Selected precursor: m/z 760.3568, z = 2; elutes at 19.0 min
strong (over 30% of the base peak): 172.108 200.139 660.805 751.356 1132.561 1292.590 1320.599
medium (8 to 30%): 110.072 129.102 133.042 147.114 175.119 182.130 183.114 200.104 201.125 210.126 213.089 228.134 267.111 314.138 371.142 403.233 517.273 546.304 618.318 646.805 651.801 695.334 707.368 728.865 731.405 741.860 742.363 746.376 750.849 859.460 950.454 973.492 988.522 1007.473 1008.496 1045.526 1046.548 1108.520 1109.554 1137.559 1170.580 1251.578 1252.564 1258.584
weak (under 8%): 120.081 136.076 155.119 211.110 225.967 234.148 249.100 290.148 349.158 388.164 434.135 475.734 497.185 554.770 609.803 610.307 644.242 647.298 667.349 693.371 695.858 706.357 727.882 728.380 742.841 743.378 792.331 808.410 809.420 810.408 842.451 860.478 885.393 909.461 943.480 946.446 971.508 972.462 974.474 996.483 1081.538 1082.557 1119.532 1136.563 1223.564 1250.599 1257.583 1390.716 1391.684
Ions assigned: y1 175.12 | y2 290.15 | y3 403.23 | y4 517.27 | y5 618.32 | y6 731.41 | y7 859.46 | y8 988.52 | y9 1045.53 | y10 1132.56 | y11 1292.59 | y11^2+ 646.81 | y12 1391.68 | b2 228.13 | b3 388.16 | y7-NH3 842.45 | b2-H2O 210.13 | b2-NH3 211.11 | b3-NH3 371.14 | b6-NH3 644.24 | b8-NH3 885.39 | a2 200.14 | prec-H2O^2+ 751.36 | int C(+57.02)SGE 434.14 | immonium C(cam) 133.04
Candidates:
- QVC(+57.02)SGEQLTNLDR (90%)
Elemental formula: C60H102N20O24S
Calculated mass: 1518.7097 Da
Precursor error: -7.0 ppm
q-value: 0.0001
Neutral mass: 1518.699 Da

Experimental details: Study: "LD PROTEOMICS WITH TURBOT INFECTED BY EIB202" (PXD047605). The specimen is from Scophthalmus maximus. Experimental condition: material: liver lipid droplets; time: 48 hours post-injection; treatment: PBS injection (control). The digesting enzyme was trypsin. The spectra come from Q Exactive HF, and fragmentation was by HCD.